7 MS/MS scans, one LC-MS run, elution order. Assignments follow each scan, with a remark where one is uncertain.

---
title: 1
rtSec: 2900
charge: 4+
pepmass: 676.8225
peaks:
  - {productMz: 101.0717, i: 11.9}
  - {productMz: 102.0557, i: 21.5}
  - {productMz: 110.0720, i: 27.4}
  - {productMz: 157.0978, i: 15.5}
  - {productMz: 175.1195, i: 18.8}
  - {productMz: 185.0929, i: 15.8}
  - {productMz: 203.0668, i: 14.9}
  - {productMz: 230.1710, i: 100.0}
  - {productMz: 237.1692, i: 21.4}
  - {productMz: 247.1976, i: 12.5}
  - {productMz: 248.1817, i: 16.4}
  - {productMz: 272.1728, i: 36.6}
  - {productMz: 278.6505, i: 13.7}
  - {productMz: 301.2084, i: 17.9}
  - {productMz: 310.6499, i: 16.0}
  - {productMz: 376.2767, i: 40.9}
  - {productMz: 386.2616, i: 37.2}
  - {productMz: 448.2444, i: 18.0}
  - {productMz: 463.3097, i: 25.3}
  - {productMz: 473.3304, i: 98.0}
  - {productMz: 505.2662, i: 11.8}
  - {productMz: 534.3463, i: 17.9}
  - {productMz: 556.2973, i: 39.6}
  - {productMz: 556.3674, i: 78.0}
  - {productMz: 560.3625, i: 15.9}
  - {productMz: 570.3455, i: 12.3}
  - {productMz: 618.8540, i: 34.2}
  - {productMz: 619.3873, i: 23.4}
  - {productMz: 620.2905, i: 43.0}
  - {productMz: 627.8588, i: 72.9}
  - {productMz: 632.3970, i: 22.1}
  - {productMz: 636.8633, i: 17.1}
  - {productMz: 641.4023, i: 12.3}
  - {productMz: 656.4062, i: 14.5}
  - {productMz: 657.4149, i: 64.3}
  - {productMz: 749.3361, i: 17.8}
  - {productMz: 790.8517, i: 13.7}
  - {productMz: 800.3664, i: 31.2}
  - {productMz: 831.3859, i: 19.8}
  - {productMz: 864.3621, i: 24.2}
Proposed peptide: [TMT6plex]-AM[Oxidation]GDEDSGDSDTS[Phospho]PK[TMT6plex]PSPK[TMT6plex]
P(correct): 80%
Could also be: [TMT6plex]-AM[Oxidation]GDEDSGDSDT[Phospho]SPK[TMT6plex]PSPK[TMT6plex], probability 10%
Localization is not certain.
Neutral mass: 2703.261 Da
Peak annotations, assuming the first:
mz,ion
102.0557,imm E
157.0978,PS-CO internal
185.0929,PS internal
203.0668,DS internal
230.1710,intact tag
237.1692,y2++
272.1728,y3-NH3++
301.2084,b1
376.2767,y1
448.2444,b2
473.3304,y2
505.2662,b3
556.2973,b4-CH4SO
556.3674,y6++
560.3625,y3
620.2905,b4
641.4023,y8-H3PO4++
657.4149,y4
749.3361,b5
800.3664,b6-CH4SO
864.3621,b6

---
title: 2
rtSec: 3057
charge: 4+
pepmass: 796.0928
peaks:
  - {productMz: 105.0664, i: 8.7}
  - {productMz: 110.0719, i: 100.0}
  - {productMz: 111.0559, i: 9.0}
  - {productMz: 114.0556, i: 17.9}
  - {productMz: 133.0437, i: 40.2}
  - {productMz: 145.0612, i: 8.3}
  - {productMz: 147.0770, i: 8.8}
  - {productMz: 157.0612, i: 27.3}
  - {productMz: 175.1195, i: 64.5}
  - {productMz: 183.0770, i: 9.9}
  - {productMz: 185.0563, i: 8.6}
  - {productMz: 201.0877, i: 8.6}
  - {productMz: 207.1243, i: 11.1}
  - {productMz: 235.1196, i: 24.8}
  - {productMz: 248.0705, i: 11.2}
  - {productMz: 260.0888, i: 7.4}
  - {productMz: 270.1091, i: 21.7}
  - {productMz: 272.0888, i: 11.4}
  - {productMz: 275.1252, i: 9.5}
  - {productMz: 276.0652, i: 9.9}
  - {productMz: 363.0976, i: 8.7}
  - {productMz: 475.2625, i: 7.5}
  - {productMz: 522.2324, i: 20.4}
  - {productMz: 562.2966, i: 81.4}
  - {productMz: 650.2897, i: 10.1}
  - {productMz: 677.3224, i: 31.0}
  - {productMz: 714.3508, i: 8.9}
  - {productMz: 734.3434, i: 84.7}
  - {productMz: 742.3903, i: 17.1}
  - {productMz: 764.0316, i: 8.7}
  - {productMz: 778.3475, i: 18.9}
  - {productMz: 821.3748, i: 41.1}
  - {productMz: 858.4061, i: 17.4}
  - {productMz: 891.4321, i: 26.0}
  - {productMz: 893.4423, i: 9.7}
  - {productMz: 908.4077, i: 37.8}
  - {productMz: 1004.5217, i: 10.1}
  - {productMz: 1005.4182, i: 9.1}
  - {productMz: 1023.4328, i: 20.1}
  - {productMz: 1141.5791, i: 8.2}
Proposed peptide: [Acetyl]-ASSPHQQLLHHHS[Phospho]TEVSC[Carbamidomethyl]DSSGDSNSVR
P(correct): 35%
Could also be: [Acetyl]-ASSPHQQLLHHHSTEVS[Phospho]C[Carbamidomethyl]DSSGDSNSVR, probability 35%; [Acetyl]-ASSPHQQLLHHHST[Phospho]EVSC[Carbamidomethyl]DSSGDSNSVR, probability 25%
Localization is not certain.
Neutral mass: 3180.342 Da
Peak annotations, assuming the first:
mz,ion
110.0719,imm H
114.0556,b1
133.0437,imm C(cam)
145.0612,SG internal
175.1195,y1
183.0770,b2-H2O
201.0877,b2
207.1243,PH-CO internal
235.1196,PH internal
248.0705,SC[Carbamidomethyl] internal
260.0888,SGD internal
270.1091,b3-H2O
275.1252,HH internal
276.0652,C[Carbamidomethyl]D internal
363.0976,SC[Carbamidomethyl]D internal
475.2625,y4
522.2324,b5
562.2966,y5
650.2897,b6
677.3224,y6
734.3434,y7
778.3475,b7
821.3748,y8
891.4321,b8
908.4077,y9
1004.5217,b9
1005.4182,y10-H2O
1023.4328,y10
1141.5791,b10

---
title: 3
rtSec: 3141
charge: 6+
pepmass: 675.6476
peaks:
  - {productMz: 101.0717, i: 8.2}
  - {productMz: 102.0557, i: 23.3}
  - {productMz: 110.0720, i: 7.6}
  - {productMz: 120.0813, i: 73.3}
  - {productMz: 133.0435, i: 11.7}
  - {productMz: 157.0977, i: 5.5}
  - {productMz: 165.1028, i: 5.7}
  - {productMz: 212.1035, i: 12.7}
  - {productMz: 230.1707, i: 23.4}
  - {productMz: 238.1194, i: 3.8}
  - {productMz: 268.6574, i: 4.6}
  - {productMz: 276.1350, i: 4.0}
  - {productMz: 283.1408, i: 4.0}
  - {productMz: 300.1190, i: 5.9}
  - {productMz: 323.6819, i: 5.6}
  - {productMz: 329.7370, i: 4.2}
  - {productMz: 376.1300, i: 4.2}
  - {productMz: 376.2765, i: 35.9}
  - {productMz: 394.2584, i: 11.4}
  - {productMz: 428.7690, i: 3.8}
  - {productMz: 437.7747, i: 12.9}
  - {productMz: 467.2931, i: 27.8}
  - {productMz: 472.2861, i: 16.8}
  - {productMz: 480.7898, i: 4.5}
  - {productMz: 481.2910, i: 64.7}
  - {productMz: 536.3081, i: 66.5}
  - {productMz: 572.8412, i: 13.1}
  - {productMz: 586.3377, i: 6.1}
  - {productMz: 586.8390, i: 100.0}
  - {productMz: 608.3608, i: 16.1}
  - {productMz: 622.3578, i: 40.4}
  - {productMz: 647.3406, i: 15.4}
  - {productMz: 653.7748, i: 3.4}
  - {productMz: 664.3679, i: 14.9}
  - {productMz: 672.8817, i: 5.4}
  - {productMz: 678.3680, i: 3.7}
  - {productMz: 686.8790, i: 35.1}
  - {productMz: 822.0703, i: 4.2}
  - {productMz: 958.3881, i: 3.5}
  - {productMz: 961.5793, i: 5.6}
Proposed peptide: [TMT6plex]-K[TMT6plex]AESSPNAEPSDEGNSREHS[Phospho]AGSC[Carbamidomethyl]TNFQC[Carbamidomethyl]K[TMT6plex]
P(correct): 25%
Could also be: [TMT6plex]-K[TMT6plex]AESSPNAEPSDEGNS[Phospho]REHSAGSC[Carbamidomethyl]TNFQC[Carbamidomethyl]K[TMT6plex], probability 15%; [TMT6plex]-K[TMT6plex]AESSPNAEPSDEGNSREHSAGSC[Carbamidomethyl]T[Phospho]NFQC[Carbamidomethyl]K[TMT6plex], probability 15%; [TMT6plex]-K[TMT6plex]AESSPNAEPSDEGNSREHSAGS[Phospho]C[Carbamidomethyl]TNFQC[Carbamidomethyl]K[TMT6plex], probability 15%
Localization is not certain.
Neutral mass: 4047.842 Da
Peak annotations, assuming the first:
mz,ion
101.0717,imm Q
102.0557,imm E
110.0720,imm H
120.0813,imm F
133.0435,imm C(cam)
212.1035,PN internal
230.1707,intact tag
268.6574,y2++
276.1350,FQ internal
283.1408,PNA internal
300.1190,PSD internal
329.7370,b2++
376.1300,C[Carbamidomethyl]TN internal
376.2765,y1
394.2584,b3++
428.7690,b4-H2O++
437.7747,b4++
472.2861,b5-H2O++
481.2910,b5++
536.3081,y2
586.8390,b7++
622.3578,b8++
647.3406,y3-NH3
664.3679,y3
678.3680,b9-NH3++
686.8790,b9++
961.5793,b5

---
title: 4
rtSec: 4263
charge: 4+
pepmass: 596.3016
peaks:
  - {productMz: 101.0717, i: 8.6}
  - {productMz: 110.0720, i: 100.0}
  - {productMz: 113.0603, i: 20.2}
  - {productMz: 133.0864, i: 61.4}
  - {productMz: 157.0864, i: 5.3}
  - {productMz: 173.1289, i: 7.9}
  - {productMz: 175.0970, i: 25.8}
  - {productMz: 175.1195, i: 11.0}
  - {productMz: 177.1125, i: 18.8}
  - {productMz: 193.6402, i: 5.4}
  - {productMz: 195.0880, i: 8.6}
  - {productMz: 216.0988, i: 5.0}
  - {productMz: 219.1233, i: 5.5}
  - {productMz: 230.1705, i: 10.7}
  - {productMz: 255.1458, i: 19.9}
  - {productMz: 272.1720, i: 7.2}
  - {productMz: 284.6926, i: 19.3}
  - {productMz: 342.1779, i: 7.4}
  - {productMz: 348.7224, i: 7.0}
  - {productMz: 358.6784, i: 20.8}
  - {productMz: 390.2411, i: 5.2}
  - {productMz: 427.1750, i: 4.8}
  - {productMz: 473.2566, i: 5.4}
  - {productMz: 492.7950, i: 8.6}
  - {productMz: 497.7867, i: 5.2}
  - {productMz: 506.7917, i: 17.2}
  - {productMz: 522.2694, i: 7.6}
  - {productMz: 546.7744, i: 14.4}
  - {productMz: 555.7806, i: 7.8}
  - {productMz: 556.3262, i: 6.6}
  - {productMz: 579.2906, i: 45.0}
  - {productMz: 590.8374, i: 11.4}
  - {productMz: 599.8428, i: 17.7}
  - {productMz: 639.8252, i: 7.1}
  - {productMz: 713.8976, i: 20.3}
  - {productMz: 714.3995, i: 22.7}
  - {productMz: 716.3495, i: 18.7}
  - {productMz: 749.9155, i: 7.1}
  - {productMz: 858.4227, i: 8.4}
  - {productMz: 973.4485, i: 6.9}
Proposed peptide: [TMT6plex]-RIS[Phospho]QTSQVSIDAAHGYSPR
P(correct): 98%
Could also be: none in contention
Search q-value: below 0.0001
Neutral mass: 2381.177 Da
Order taken from the database: I2-Q7, V8-I10, Y16-S17
Peak annotations:
mz,ion
101.0717,imm Q
110.0720,imm H
175.1195,y1
193.6402,b1++
195.0880,HG internal
216.0988,SQ internal
230.1705,intact tag
255.1458,y2-NH3
272.1720,y2
284.6926,b3-H3PO4++
342.1779,y3-NH3
348.7224,b4-H3PO4++
358.6784,y6++
506.7917,b7-H3PO4++
522.2694,y4
546.7744,b7-H2O++
555.7806,b7++
556.3262,b8-H3PO4++
579.2906,y5
599.8428,b9-H3PO4++
639.8252,b9-H2O++
713.8976,b11-H3PO4++
714.3995,b11-H3PO4++ iso1
716.3495,y6
858.4227,y8
973.4485,y9

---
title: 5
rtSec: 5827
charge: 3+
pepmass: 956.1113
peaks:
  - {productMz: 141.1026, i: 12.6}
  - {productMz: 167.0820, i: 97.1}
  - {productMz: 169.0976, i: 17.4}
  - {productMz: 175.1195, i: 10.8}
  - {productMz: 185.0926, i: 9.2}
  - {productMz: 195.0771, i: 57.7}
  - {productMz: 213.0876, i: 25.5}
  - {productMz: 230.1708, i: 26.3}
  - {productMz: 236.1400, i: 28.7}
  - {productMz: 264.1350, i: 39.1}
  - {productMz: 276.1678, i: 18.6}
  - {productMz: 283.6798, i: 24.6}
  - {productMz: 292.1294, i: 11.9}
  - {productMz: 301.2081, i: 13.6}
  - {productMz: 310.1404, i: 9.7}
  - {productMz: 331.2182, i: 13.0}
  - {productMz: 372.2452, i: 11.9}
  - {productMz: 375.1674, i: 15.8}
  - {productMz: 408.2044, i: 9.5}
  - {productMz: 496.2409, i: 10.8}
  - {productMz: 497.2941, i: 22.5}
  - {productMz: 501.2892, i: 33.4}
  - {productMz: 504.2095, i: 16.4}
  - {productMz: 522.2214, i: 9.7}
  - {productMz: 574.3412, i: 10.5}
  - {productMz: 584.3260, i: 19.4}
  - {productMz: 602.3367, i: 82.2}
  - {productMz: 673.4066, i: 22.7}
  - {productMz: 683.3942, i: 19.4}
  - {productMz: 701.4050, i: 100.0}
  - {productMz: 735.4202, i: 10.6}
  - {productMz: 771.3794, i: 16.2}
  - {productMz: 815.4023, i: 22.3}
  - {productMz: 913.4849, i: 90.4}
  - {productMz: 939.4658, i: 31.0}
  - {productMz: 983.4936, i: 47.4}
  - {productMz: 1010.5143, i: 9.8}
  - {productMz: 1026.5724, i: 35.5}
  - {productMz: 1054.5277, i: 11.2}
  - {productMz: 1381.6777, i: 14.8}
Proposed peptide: [TMT6plex]-AAETVPDLPS[Phospho]PPTEAPAPASNTS[Phospho]TR
P(correct): 50%
Could also be: [TMT6plex]-AAETVPDLPS[Phospho]PPTEAPAPAS[Phospho]NTSTR, probability 30%; [TMT6plex]-AAETVPDLPS[Phospho]PPTEAPAPASNT[Phospho]STR, probability 15%
Localization is not certain.
Neutral mass: 2865.312 Da
Peak annotations, assuming the first:
mz,ion
141.1026,AP-CO internal
169.0976,AP internal
175.1195,y1
185.0926,PD-CO internal
213.0876,PD internal
230.1708,intact tag
276.1678,y2
301.2081,b1
372.2452,b2
408.2044,y8-H3PO4++
496.2409,PPTEA internal
501.2892,b3
574.3412,a4
584.3260,b4-H2O
602.3367,b4
673.4066,a5
683.3942,b5-H2O
701.4050,b5
815.4023,y8-H3PO4
913.4849,b7
983.4936,y10-H3PO4
1026.5724,b8
1054.5277,y11-H3PO4
1381.6777,y14-H3PO4

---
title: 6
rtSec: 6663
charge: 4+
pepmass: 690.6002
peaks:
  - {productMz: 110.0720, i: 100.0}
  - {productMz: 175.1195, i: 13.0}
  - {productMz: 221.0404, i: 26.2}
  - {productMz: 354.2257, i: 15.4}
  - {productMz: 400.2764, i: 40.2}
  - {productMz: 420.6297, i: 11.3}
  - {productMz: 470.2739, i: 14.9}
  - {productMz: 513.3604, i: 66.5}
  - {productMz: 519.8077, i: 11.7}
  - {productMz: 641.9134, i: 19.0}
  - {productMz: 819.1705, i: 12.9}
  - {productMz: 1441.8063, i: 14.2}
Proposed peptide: [TMT6plex]-GLLHGWSQS[Phospho]STEEVPRDVVPTR
P(correct): 25%
Could also be: [TMT6plex]-GLLHGWSQSS[Phospho]TEEVPRDVVPTR, probability 25%; [TMT6plex]-GLLHGWS[Phospho]QSSTEEVPRDVVPTR, probability 20%; [TMT6plex]-GLLHGWSQSST[Phospho]EEVPRDVVPTR, probability 15%
Localization is not certain.
Neutral mass: 2758.372 Da
Peak annotations, assuming the first:
mz,ion
110.0720,imm H
175.1195,y1
354.2257,b5++
400.2764,b2
470.2739,y8++
513.3604,b3
519.8077,y9++

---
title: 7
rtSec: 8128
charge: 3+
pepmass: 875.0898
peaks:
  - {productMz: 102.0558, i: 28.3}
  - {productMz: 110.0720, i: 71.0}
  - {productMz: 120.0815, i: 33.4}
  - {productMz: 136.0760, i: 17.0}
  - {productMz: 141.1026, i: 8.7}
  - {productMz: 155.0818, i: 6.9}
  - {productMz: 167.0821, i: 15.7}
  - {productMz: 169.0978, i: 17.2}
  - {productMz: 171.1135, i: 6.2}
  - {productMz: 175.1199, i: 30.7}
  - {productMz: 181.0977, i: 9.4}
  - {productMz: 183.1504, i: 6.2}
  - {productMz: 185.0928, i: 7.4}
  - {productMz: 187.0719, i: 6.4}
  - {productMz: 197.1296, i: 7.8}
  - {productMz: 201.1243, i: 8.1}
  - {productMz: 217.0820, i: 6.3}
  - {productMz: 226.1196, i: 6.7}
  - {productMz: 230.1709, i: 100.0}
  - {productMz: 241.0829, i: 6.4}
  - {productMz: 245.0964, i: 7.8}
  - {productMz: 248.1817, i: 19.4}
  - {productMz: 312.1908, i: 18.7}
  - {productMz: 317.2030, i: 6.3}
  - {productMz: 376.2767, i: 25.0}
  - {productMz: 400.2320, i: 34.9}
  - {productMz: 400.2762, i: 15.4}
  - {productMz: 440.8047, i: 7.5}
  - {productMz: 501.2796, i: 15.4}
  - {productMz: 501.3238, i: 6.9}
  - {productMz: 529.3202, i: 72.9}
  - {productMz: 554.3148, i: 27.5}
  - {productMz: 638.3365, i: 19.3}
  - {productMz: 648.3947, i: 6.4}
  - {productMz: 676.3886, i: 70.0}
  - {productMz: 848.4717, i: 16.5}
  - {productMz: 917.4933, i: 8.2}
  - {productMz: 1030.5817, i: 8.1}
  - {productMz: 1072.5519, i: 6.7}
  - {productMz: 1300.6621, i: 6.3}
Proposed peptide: [TMT6plex]-GLEFPM[Oxidation]TDLDMLS[Phospho]PIHTPQR
P(correct): 98%
Could also be: none in contention
Neutral mass: 2622.248 Da
Order taken from the database: G1-L2, P5-S13, P14-I15, P18-Q19
Peak annotations:
mz,ion
102.0558,imm E
110.0720,imm H
120.0815,imm F
175.1199,y1
217.0820,TD internal
226.1196,PQ internal
230.1709,intact tag
245.0964,PM[Oxidation] internal
400.2320,y3
400.2762,b2
501.2796,y4
501.3238,a3
529.3202,b3
638.3365,y5
648.3947,a4
676.3886,b4
848.4717,y7
917.4933,y8-H3PO4
1030.5817,y9-H3PO4
1072.5519,b8-CH4SO
1300.6621,b10-CH4SO

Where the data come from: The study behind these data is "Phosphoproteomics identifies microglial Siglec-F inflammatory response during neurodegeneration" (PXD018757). Sample origin: Mus musculus. Sample conditions: method: TMT labelled, phosphopeptide enrichment, LC-MS/MS. Digested with trypsin. Peptides were fragmented with HCD.